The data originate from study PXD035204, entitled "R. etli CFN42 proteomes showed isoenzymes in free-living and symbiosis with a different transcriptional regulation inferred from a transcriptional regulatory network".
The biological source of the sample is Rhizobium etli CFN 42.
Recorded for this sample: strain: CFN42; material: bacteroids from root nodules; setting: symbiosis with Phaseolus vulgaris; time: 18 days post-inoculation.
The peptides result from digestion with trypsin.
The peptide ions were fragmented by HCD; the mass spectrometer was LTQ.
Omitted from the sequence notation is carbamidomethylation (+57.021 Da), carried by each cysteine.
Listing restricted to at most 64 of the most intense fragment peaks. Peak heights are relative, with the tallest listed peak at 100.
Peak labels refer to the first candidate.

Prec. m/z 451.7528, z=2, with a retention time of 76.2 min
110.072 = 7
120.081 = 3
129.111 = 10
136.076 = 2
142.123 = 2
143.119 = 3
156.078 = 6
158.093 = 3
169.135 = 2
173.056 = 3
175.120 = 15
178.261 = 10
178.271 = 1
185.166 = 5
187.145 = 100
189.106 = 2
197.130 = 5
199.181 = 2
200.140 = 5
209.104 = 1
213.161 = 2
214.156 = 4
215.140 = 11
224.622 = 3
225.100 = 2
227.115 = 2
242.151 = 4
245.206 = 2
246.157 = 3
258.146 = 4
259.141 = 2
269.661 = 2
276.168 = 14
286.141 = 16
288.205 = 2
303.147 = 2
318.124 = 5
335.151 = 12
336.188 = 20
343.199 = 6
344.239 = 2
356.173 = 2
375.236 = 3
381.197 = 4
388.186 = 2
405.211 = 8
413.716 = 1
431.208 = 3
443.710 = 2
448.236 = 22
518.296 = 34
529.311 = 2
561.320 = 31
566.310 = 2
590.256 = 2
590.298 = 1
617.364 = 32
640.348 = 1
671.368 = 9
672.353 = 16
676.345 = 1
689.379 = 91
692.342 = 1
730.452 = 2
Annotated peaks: y_1-NH3 = 158.093, b_2 = 173.056, y_1 = 175.120, a_3 = 258.146, y_2-NH3 = 259.141, y_2 = 276.168, b_3 = 286.141, y_3-NH3 = 388.186, y_3 = 405.211, y_4 = 518.296, y_5 = 617.364, y_6 = 730.452
Likeliest peptide: N(deam)GLVIETR (firm, 98%)
Theoretical neutral mass: 901.4869 Da; Explained intensity: 23%; Cleavages seen: 6 of 7; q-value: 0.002; Measured neutral mass: 901.491 Da; Residues whose order the peaks leave open: N1-G2